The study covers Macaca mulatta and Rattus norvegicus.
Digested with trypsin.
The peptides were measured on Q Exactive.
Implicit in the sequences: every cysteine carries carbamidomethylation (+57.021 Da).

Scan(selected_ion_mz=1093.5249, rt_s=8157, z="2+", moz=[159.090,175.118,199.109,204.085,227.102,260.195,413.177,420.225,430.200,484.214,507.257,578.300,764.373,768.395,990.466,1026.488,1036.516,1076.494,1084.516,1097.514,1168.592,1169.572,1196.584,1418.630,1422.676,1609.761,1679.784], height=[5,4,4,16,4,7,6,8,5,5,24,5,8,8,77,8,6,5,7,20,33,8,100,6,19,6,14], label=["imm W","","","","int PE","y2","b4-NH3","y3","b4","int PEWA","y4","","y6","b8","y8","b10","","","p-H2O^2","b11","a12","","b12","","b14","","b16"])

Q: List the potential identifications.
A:
1. DRASPAAVEEAVPEWASCLK (prob. 90%)

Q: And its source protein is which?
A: N-deacetylase and N-sulfotransferase 1 (NDST1, F6PL92, Macaca mulatta), residues 682 to 701 (shared; other genes: 2).

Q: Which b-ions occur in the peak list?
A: b4, b8, b10, b11, b12, b14 and b16.

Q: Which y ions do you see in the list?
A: y2, y3, y4, y6 and y8.